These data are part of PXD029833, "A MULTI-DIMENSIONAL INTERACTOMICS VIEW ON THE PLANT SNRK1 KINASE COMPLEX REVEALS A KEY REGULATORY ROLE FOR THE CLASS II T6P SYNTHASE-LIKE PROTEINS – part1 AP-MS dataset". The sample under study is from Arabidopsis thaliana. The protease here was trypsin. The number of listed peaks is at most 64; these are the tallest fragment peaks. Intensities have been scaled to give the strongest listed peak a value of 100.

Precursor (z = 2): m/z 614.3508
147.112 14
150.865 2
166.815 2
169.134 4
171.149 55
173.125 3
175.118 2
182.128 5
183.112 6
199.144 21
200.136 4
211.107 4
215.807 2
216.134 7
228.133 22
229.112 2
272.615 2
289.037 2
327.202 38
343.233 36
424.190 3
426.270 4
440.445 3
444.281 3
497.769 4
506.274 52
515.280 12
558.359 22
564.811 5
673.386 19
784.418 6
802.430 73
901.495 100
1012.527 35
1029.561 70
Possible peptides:
1. VVQVEDSKPVK | very strong, 99%
PTMs: none
Precursor error: -0.0 ppm
Share of listed intensity explained: 91%
Bonds covered: 8 of 10
Ion assignments: 147.112 = y1, 343.233 = y3, 558.359 = y5, 673.386 = y6, 802.430 = y7, 901.495 = y8, 1029.561 = y9, 515.280 = y9++, 564.811 = y10++, 199.144 = b2, 327.202 = b3, 426.270 = b4, 784.418 = y7-H2O, 1012.527 = y9-NH3, 506.274 = y9-H2O++, 171.149 = a2, 216.134 = internal SK, 228.133 = internal VQ